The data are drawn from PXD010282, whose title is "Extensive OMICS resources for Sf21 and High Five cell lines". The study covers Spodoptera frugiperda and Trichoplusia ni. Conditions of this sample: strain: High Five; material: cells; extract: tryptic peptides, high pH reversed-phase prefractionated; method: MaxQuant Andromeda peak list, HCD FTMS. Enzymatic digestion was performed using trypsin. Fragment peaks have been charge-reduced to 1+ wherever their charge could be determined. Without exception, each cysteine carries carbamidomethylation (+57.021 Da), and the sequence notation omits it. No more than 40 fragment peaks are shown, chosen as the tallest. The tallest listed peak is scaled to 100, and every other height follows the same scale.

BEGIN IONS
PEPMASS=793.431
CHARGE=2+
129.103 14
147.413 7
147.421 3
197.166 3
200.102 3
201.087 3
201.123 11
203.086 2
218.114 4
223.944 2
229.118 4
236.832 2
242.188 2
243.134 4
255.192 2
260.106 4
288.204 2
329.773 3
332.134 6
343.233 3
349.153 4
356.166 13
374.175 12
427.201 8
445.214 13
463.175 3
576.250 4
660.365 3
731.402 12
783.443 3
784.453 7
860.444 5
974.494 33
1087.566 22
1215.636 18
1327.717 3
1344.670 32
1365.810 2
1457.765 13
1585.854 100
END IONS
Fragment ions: 242.19 is b2, 288.20 is y2, 343.23 is a3, 660.37 is y6, 731.40 is y7, 860.44 is y8, 974.49 is y9, 1087.57 is y10, 1215.64 is y11, 1344.67 is y12, 1457.77 is y13, 1585.85 is precursor
Candidate sequences:
1) KLEQLNEAAAETLR	99%
Molecular formula: C67H116N20O24 | Monoisotopic mass: 1584.8471 Da | Explained intensity: 62% | Bonds covered: 9 of 13 | Protein match: Glycogen debranching enzyme (LOC113495376, A0A7E5VNL0) | Taxon: Trichoplusia ni | Residues whose order the peaks leave open: A9-T12, L13-R14